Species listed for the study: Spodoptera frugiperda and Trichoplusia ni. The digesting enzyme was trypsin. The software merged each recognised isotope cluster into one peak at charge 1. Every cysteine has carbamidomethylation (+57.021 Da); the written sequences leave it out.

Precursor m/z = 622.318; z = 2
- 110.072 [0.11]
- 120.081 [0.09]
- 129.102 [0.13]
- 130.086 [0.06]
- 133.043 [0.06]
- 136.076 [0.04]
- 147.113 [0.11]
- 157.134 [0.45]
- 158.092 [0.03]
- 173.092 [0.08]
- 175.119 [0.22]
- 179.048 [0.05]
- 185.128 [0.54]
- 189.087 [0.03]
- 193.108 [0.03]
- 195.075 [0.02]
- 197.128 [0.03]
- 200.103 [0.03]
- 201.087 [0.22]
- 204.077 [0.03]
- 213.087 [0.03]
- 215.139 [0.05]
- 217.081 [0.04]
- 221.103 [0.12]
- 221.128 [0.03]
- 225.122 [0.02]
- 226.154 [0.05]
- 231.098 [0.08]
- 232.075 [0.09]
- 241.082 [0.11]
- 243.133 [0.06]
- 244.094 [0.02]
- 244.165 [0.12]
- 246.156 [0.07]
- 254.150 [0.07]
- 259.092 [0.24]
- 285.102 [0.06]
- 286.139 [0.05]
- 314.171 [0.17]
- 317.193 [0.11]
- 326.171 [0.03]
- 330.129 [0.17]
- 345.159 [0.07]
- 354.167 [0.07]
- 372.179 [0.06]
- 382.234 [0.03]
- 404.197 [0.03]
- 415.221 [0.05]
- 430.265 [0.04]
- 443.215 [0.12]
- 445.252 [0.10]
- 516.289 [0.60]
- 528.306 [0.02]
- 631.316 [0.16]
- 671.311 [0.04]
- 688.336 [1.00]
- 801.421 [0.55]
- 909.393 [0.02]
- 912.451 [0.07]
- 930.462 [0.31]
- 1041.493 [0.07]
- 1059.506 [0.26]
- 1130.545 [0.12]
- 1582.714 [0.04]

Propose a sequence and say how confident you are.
{"LAEELGDAQAAR": "high, 99%"}

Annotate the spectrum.
y7+ at 688.336, y5+ at 516.289, y8+ at 801.421, b2+ at 185.128, a2+ at 157.134, y9+ at 930.462, y10+ at 1059.506, internal EE at 259.092, y1+ at 175.119, internal AE at 201.087, b3+ at 314.171, internal AEE at 330.129, y6+ at 631.316, y11+ at 1130.545, b4+ at 443.215, internal EE-H2O at 241.082, y3+ at 317.193, y4+ at 445.252, internal AE-CO at 173.092, internal EE-CO at 231.098, y10-H2O+ at 1041.493, y9-H2O+ at 912.451, internal EEL-H2O at 354.167, y2+ at 246.156, internal EL at 243.133, internal EEL at 372.179, internal LGD at 286.139, internal EL-CO at 215.139, a4+ at 415.221, y7-NH3+ at 671.311, y1-NH3+ at 158.092, internal AQ at 200.103, internal GDA at 244.094, internal EL-H2O at 225.122

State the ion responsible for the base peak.
The peak at m/z 688.336 comes from y7+, that is, the last 7 residues (GDAQAAR), charge 1+.